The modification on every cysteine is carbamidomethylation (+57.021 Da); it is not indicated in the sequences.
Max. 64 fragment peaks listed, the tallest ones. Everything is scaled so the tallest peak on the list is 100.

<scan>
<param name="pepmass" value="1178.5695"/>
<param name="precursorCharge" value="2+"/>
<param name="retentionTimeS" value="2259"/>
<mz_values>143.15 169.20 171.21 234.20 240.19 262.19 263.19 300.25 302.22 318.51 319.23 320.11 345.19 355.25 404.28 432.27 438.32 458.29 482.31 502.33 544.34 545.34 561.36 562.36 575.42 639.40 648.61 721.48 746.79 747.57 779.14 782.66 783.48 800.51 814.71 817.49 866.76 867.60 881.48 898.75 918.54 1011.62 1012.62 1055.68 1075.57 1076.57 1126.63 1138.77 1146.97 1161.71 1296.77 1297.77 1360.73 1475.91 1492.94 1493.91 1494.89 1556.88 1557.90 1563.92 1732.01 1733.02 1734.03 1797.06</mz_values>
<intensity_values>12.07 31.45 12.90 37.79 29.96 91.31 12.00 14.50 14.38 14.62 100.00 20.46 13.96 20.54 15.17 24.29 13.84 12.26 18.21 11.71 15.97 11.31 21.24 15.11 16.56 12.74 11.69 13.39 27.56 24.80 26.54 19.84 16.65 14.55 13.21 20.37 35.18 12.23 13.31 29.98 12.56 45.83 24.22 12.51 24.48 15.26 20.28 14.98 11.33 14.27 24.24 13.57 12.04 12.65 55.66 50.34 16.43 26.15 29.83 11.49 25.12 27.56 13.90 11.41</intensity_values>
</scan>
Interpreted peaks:
234.20 → a2
262.19 → b2
302.22 → b3-NH3
319.23 → b3
355.25 → y3
404.28 → a4
432.27 → b4
502.33 → y4
544.34 → b5-NH3
561.36 → b5
639.40 → y5
779.14 → y14²⁺
800.51 → b8
814.71 → y15²⁺
881.48 → y7
898.75 → y17²⁺
1075.57 → y9
1076.57 → y9 iso1
1360.73 → y12
1475.91 → b15
1556.88 → y14
1557.90 → y14 iso1
Call: NFGLEPAAPVGLDGHNQHM[Oxidation]HAK
Chance of being right: 99%
Formula: C102H154N32O31S | Monoisotopic mass: 2355.1178 Da | Protein: Protein kinase (TGME49_231070, S8F667) | Location: 1211-1232 | Order not fixed by the main ion series: N1-F2, P6-A7, P9-V10, G11-D13, G14-H15, N16-Q17, H20-K22

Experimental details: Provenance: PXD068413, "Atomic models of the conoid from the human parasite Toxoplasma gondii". organism=Toxoplasma gondii. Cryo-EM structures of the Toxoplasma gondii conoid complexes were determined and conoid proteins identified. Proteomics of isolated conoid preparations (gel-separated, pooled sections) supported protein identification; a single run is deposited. Proteins were subjected to digestion with trypsin. Instrument: Orbitrap Eclipse. MS2 resolution: low (0.5 m/z tolerance).